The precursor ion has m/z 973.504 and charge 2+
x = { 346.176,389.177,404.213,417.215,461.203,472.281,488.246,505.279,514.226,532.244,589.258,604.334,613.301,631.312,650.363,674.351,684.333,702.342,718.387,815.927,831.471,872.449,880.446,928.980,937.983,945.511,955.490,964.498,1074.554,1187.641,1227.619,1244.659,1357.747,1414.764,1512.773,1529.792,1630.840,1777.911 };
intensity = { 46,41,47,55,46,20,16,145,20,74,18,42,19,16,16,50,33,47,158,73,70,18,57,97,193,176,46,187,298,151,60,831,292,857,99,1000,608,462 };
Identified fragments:
| m/z | ion |
|---|---|
| 505.279 | y4 |
| 604.334 | y5 +V |
| 718.387 | y6 +N |
| 831.471 | y7 +I |
| 945.511 | y8 +N |
| 1074.554 | y9 +E |
| 1187.641 | y10 +L |
| 1244.659 | y11 +G |
| 1357.747 | y12 +L |
| 1414.764 | y13 +G |
| 1529.792 | y14 +N[+0.9840] |
| 1630.840 | y15 +T |
| 815.927 | y15++ |
| 1777.911 | y16 +F |
| 937.983 | y17++ +P |
| 417.215 | b4 |
| 532.244 | b5 +N[+0.9840] |
| 589.258 | b6 +G |
| 702.342 | b7 +L |
| 872.449 | b9 +GL |
| 488.246 | y4-NH3 |
| 1227.619 | y11-NH3 |
| 1512.773 | y14-NH3 |
| 880.446 | y16-H2O++ |
| 928.980 | y17-H2O++ |
| 514.226 | b5-H2O |
| 684.333 | b7-H2O |
| 674.351 | a7 |
| 964.498 | prec-H2O++ |
| 346.176 | PFT internal |
| 461.203 | PFTN[+0.9840] internal |
| 631.312 | PFTN[+0.9840]GL internal |
Likeliest peptide: APFTN[+0.9840]GLGLENINVTTQR
Chance of being right: 99%
Mods: deamidation on N5
Elemental formula: C84H136N24O29
Explained intensity: 97%
Cleavages seen: 14 of 17
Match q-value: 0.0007
Measured neutral mass: 1944.993 Da

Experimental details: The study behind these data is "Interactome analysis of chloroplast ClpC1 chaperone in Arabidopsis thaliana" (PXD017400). The sample was prepared from Arabidopsis thaliana. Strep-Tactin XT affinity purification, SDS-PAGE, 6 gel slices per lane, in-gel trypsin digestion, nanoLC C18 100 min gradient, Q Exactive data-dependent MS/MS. Proteins were cut into peptides with trypsin. Recorded on Q Exactive.